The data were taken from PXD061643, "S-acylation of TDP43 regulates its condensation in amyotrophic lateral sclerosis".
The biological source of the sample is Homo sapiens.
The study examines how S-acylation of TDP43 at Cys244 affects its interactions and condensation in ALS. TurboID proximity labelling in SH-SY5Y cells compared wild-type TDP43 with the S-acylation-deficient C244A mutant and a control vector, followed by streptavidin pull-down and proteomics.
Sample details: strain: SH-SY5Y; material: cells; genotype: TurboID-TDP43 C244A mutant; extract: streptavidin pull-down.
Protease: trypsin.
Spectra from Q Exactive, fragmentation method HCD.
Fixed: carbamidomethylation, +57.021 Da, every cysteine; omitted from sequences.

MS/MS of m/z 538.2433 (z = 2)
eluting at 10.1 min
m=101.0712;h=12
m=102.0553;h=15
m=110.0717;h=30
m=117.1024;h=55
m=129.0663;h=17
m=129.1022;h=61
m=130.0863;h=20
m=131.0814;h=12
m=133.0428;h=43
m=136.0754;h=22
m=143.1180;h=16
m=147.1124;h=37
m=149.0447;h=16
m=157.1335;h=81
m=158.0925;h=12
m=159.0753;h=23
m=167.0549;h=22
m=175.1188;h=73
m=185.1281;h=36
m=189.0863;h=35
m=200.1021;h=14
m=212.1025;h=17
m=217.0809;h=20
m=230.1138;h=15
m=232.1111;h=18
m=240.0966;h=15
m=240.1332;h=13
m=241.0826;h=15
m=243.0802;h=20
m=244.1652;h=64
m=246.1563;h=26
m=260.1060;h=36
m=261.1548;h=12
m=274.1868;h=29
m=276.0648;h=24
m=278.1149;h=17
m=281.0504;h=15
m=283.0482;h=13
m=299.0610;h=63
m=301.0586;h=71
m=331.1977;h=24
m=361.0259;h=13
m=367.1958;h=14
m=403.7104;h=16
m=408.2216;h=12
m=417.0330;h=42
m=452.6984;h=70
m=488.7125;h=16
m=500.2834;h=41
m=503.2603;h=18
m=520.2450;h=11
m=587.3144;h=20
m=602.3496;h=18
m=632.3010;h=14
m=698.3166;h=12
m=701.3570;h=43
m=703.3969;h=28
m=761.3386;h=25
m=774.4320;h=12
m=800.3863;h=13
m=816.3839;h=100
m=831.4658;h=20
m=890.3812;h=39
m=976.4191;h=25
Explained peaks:
175.12: y1
274.19: y2
500.28: y4
587.31: y5
701.36: y6
816.38: y7
976.42: y8
488.71: y8^2+
260.11: b2
158.09: y1-17
232.11: a2
102.06: Imm-E
133.04: Imm-C(cam)
Proposed peptides:
1. VCDNSPEVR, probability 99%
Bond coverage: 7 of 8
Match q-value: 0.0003
From protein: Importin-5 (IPO5, O00410)
Position in protein: 914-922
Species: Homo sapiens
Stretches of unproven order: P6-E7